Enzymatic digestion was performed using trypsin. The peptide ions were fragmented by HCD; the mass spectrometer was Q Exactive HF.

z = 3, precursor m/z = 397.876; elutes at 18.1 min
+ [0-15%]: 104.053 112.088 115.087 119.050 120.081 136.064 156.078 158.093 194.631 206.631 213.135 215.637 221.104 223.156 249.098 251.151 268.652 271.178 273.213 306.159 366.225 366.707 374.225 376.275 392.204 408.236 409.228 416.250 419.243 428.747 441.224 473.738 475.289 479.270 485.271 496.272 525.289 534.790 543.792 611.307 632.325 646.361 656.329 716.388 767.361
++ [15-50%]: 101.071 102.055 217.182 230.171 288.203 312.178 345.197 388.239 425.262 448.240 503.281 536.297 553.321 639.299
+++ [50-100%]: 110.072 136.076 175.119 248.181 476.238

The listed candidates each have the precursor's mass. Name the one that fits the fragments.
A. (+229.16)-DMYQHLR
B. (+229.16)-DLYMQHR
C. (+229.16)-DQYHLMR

A. For the b and y ions, the match counts are 10 for A, 3 for B and 4 for C.

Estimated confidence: high
Annotation: 136.076 Y immonium | 175.119 y1 | 110.072 H immonium | 476.238 b2 | 345.197 b1 | 425.262 y3 | 230.171 intact tag | 288.203 y2 | 536.297 y4-NH3 | 101.071 Q immonium | 639.299 b3 | 448.240 a2 | 553.321 y4 | 213.135 y3++ | 611.307 a3 | 104.053 M immonium | 158.093 y1-NH3 | 767.361 b4 | 251.151 int. HL | 112.088 R-NH3 immonium | 268.652 y4-NH3++ | 392.204 parent-NH3+++ | 223.156 int. HL-CO | 271.178 y2-NH3 | 408.236 y3-NH3 | 716.388 y5